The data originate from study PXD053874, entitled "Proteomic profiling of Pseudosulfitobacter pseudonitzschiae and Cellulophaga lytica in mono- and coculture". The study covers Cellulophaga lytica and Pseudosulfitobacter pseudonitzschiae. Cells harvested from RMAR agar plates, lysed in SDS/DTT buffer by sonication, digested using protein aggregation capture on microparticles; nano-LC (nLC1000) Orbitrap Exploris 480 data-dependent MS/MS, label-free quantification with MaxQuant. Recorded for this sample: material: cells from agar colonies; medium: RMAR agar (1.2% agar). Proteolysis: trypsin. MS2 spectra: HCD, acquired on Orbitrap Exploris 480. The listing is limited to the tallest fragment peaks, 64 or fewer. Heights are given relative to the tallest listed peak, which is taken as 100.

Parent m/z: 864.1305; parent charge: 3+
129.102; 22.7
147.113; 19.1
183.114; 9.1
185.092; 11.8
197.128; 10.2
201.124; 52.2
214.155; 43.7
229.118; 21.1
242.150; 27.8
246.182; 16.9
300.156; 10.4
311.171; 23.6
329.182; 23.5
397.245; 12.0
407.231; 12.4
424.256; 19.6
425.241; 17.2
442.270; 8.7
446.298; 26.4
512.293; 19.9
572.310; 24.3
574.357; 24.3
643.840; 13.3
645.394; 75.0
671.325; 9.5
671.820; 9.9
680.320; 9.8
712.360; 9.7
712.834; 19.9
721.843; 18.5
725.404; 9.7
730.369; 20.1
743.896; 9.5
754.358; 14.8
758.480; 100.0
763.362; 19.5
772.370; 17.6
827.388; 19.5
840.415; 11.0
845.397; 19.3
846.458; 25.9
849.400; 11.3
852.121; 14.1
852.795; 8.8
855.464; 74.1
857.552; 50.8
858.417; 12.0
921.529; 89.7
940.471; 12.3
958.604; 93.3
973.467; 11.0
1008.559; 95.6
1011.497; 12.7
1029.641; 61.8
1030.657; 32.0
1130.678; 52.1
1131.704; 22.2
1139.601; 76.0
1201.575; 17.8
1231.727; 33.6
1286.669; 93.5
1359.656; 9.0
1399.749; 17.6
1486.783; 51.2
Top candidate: EVASKTNDLAGDGTTTATVLAQSIVK
Probability correct: 99%
Modifications: none
Molecular formula: C109H188N30O42
Precursor mass error: +7.7 ppm
Intensity explained: 50%
Cleavages seen: 16 of 25
From protein: Chaperonin GroEL (groEL, F0RCC5)
Precursor neutral mass: 2589.370 Da
Peak assignments:
129.102; 22.7 [y1-H2O]
147.113; 19.1 [y1]
183.114; 9.1 [unknown]
185.092; 11.8 [unknown]
197.128; 10.2 [unknown]
201.124; 52.2 [a2]
214.155; 43.7 [unknown]
229.118; 21.1 [b2]
242.150; 27.8 [int. LAG]
246.182; 16.9 [y2]
300.156; 10.4 [b3]
311.171; 23.6 [int. QSI-H2O]
329.182; 23.5 [int. QSI]
397.245; 12.0 [unknown]
407.231; 12.4 [unknown]
424.256; 19.6 [unknown]
425.241; 17.2 [unknown]
442.270; 8.7 [unknown]
446.298; 26.4 [y4]
512.293; 19.9 [unknown]
572.310; 24.3 [unknown]
574.357; 24.3 [y5]
643.840; 13.3 [unknown]
645.394; 75.0 [y6]
671.325; 9.5 [b14-H2O 2+]
671.820; 9.9 [b14-NH3 2+]
680.320; 9.8 [b14 2+]
712.360; 9.7 [b7-H2O]
712.834; 19.9 [unknown]
721.843; 18.5 [b15-H2O 2+]
725.404; 9.7 [unknown]
730.369; 20.1 [b7]
743.896; 9.5 [unknown]
754.358; 14.8 [unknown]
758.480; 100.0 [y7]
763.362; 19.5 [unknown]
772.370; 17.6 [b16-H2O 2+]
827.388; 19.5 [b8-H2O]
840.415; 11.0 [unknown]
845.397; 19.3 [b8]
846.458; 25.9 [unknown]
849.400; 11.3 [unknown]
852.121; 14.1 [unknown]
852.795; 8.8 [unknown]
855.464; 74.1 [unknown]
857.552; 50.8 [y8]
858.417; 12.0 [b18-H2O 2+]
921.529; 89.7 [unknown]
940.471; 12.3 [b9-H2O]
958.604; 93.3 [y9]
973.467; 11.0 [unknown]
1008.559; 95.6 [unknown]
1011.497; 12.7 [unknown]
1029.641; 61.8 [y10]
1030.657; 32.0 [unknown]
1130.678; 52.1 [y11]
1131.704; 22.2 [unknown]
1139.601; 76.0 [unknown]
1201.575; 17.8 [b12]
1231.727; 33.6 [y12]
1286.669; 93.5 [unknown]
1359.656; 9.0 [b14]
1399.749; 17.6 [unknown]
1486.783; 51.2 [unknown]